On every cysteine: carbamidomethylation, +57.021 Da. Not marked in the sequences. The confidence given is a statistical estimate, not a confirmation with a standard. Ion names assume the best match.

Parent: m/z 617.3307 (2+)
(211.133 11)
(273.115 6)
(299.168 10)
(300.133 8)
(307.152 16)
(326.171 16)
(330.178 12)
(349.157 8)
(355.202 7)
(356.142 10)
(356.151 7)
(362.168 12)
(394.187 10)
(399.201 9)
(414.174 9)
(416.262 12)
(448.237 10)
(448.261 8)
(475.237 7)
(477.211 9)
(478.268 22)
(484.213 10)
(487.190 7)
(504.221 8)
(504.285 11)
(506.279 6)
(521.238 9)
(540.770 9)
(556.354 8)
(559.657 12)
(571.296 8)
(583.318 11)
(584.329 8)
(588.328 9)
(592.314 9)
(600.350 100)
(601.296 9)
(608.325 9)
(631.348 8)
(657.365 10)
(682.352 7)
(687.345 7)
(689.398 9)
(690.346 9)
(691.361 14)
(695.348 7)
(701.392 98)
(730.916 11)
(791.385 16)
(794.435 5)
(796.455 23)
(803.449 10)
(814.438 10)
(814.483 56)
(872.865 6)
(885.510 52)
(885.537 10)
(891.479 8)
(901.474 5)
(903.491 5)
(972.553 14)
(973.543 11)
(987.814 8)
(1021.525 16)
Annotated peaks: 349.157 is b4 | 416.262 is y4 | 478.268 is y10-NH3(2+) | 583.318 is y6-NH3 | 600.350 is y6 | 608.325 is precursor-H2O(2+) | 701.392 is y7 | 796.455 is y8-H2O | 814.483 is y8 | 885.510 is y9 | 972.553 is y10
Peptide call: GGFSALTPSAIGR
Probability correct: 0.99
Modified residues: none
Chemical formula: C54H88N16O17
Explained intensity: 45%
Cleavages seen: 6 of 12
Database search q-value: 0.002
Protein: TetR-family transcriptional regulator (CCNA_02745, A0A0H3CBC7)
Species: Caulobacter vibrioides
Termini: one end was not made by the enzyme
Residues the ladder does not order: G1-F3, P8-S9, A10-R13

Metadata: Species: Caulobacter vibrioides NA1000. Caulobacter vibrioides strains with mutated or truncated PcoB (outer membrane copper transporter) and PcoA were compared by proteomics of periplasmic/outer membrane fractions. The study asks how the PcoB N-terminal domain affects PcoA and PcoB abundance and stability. Recorded for this sample: strain: NA1000; medium: PYE. Digestion enzyme: trypsin. The instrument used was timsTOF Pro.